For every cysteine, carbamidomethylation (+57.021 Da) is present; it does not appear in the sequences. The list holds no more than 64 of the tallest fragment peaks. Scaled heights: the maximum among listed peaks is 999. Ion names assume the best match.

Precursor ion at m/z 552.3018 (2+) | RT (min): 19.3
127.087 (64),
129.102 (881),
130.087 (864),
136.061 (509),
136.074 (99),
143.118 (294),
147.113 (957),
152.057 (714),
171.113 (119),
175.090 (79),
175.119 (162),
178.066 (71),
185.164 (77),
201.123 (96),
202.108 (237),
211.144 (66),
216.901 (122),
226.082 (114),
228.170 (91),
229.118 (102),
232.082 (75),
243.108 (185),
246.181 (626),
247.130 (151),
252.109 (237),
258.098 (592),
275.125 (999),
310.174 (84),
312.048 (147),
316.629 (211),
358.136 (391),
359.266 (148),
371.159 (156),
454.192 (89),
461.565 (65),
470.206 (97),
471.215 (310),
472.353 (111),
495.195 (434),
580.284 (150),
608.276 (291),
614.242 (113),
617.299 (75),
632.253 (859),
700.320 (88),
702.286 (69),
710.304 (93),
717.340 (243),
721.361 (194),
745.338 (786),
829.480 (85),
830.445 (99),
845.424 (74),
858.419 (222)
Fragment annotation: y(1) = 147.113, y(2) = 246.181, y(3) = 359.266, y(4) = 472.353, y(7) = 829.480, b(2) = 275.125, b(5) = 632.253, b(5)²⁺ = 316.629, b(6) = 745.338, b(7) = 858.419, y(1)-H2O = 129.102, y(1)-NH3 = 130.087, y(2)-H2O = 228.170, b(3)-H2O = 371.159, b(5)-H2O = 614.242, a(2) = 247.130, a(6) = 717.340, internal-DI-CO = 201.123, internal-DI = 229.118, internal-NQ = 243.108, internal-HN = 252.109, internal-NQD = 358.136, internal-HNQD = 495.195
Peptide: HHNQDIIVK - very high, 99%
Mods: none | Formula: C48H78N16O14 | Error: +0.6 ppm | Backbone bonds with an ion: 5 of 8 | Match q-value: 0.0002 | Measured neutral mass: 1102.589 Da

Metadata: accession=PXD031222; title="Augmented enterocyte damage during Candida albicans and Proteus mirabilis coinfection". The study covers Candida albicans and Proteus mirabilis HI4320. Enzymatic digestion was performed using trypsin. Source instrument: Q Exactive HF.